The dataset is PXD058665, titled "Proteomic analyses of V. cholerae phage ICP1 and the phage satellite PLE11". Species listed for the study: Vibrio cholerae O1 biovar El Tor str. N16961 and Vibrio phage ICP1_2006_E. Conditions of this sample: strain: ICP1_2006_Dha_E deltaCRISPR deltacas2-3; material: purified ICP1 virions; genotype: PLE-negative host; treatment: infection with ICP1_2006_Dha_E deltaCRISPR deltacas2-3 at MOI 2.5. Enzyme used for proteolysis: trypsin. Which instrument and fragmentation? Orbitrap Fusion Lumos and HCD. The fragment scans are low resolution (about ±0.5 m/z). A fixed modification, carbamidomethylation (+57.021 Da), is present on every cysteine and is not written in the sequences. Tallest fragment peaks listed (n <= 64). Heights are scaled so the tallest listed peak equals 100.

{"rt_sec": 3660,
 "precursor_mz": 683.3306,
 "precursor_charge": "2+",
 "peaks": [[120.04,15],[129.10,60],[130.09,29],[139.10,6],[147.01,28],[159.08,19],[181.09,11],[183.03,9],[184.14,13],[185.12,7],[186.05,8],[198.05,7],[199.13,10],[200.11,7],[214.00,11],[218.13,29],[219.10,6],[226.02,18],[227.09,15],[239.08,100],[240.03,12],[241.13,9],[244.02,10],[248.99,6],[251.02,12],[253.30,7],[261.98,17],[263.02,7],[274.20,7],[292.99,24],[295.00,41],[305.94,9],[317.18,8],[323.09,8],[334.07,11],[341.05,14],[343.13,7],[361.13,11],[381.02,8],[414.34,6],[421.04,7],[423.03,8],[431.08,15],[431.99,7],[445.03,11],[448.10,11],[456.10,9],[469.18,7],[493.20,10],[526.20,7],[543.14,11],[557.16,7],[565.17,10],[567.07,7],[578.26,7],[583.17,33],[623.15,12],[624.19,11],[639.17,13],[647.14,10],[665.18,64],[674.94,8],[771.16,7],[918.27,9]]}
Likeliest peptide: QDDDKWFNVAK (99%)
Modifications: none
Calculated monoisotopic mass: 1364.6361 Da
Mass error: +7.7 ppm
Share of listed intensity explained: 26%
Neutral mass: 1364.647 Da
Peaks accounted for: 120.04 = imm. F, 129.10 = y(1)-H2O, 147.01 = y(1), 159.08 = imm. W, 218.13 = y(2), 226.02 = b(2)-H2O, 244.02 = b(2), 317.18 = y(3), 341.05 = b(3)-H2O, 431.08 = y(4), 456.10 = b(4)-H2O, 578.26 = y(5), 771.16 = b(6)-NH3, 918.27 = b(7)-NH3